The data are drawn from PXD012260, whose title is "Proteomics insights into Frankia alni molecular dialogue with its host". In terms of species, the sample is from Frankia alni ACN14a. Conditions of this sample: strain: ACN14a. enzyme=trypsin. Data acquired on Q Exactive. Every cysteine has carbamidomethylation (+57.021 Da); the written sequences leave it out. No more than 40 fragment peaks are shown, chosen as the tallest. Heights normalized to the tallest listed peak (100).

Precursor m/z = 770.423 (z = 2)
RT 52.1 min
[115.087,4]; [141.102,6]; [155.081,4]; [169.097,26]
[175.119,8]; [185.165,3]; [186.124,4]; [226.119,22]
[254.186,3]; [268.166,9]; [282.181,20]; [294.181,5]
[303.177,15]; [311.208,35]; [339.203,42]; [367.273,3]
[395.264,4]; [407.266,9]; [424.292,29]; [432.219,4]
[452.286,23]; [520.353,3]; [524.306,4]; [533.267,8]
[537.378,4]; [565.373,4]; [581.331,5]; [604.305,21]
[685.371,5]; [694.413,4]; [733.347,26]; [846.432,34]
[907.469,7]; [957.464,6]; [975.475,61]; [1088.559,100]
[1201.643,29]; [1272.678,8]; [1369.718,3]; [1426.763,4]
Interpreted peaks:
| m/z | ion |
|---|---|
| 141.102 | internal PA-CO |
| 155.081 | internal GP |
| 169.097 | internal PA |
| 175.119 | y1 |
| 226.119 | internal GPA |
| 268.166 | b3 |
| 282.181 | internal PAI |
| 303.177 | y2 |
| 311.208 | a4 |
| 339.203 | b4 |
| 395.264 | internal PAII |
| 424.292 | a5 |
| 432.219 | y3 |
| 452.286 | b5 |
| 524.306 | internal PAIIE |
| 533.267 | y4 |
| 537.378 | a6 |
| 565.373 | b6 |
| 604.305 | y5 |
| 685.371 | y12++ |
| 694.413 | b7 |
| 733.347 | y6 |
| 846.432 | y7 |
| 957.464 | y8-H2O |
| 975.475 | y8 |
| 1088.559 | y9 |
| 1201.643 | y10 |
| 1272.678 | y11 |
| 1426.763 | y13 |
Best candidate: IGPAIIELEATEQR
Reliability: 99%
Matched intensity: 92%; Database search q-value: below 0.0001; Protein's organism: Frankia alni; Observed mass: 1538.831 Da; Residues the ladder does not order: none